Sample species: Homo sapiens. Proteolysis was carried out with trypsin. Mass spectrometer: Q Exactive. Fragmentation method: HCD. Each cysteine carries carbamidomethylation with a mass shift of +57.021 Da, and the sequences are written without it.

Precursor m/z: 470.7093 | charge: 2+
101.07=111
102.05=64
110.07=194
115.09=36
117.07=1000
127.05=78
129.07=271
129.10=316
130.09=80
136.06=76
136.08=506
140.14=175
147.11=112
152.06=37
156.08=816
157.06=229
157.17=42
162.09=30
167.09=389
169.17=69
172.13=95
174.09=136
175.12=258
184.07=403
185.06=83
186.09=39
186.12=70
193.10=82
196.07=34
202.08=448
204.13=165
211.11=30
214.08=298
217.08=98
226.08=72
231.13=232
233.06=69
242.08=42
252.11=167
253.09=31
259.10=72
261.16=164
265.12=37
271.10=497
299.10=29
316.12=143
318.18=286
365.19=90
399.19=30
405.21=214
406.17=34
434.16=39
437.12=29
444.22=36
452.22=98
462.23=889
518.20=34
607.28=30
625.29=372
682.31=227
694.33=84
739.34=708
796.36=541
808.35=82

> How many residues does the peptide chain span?
Length: 12 residues.

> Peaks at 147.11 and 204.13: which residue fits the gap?
With a residue mass of 57.02, glycine (G) matches the gap of 57.02.

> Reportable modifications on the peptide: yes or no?
Negative.

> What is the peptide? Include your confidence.
GSGGGYGGGSGK (prob. 99%)

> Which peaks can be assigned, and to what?
- 117.07: a2
- 127.05: b2-H2O
- 129.10: y1-H2O
- 130.09: y1-NH3
- 136.08: Imm-Y
- 147.11: y1
- 174.09: a3
- 184.07: b3-H2O
- 186.12: y2-H2O
- 202.08: b3
- 204.13: y2
- 259.10: b4
- 316.12: b5
- 405.21: y5
- 444.22: y6-H2O
- 462.23: y6
- 518.20: b7-H2O
- 607.28: y7-H2O
- 625.29: y7
- 682.31: y8
- 739.34: y9
- 796.36: y10

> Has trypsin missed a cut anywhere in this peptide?
Missed cleavages: none.

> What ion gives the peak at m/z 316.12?
The peak at m/z 316.12 is b5: the first 5 residues (GSGGG), charge 1+.

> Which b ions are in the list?
b3, b4 and b5.